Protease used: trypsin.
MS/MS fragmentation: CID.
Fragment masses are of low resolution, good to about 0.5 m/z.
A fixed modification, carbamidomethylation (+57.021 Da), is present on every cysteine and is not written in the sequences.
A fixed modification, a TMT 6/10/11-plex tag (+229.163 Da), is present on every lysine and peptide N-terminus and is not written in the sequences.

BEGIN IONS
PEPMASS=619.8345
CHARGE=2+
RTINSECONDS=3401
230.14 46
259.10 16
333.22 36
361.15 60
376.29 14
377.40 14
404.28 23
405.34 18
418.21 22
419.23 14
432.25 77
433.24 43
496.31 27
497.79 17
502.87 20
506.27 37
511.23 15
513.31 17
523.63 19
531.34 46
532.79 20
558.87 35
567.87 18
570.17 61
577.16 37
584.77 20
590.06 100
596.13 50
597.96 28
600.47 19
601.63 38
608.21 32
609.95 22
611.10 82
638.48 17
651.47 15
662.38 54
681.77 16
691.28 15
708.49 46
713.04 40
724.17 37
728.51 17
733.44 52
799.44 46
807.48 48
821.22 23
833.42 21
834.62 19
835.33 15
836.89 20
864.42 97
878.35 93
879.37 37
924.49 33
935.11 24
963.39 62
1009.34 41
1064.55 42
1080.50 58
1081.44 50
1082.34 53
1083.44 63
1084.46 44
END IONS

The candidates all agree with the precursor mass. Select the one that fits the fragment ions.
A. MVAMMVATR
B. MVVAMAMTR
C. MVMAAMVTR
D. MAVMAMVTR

Select D (MAVMAMVTR).

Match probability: 0.99
Fragment annotation: 506.27 = y4 | 708.49 = y6 +MA | 807.48 = y7 +V | 878.35 = y8 +A | 361.15 = b1 +M | 432.25 = b2 +A | 531.34 = b3 +V | 662.38 = b4 +M | 733.44 = b5 +A | 864.42 = b6 +M | 1064.55 = b8 +VT | 259.10 = y2-NH3 | 513.31 = b3-H2O | 333.22 = a1 | 404.28 = a2 | 611.10 = prec-H2O++ | 879.37 = y8 M+1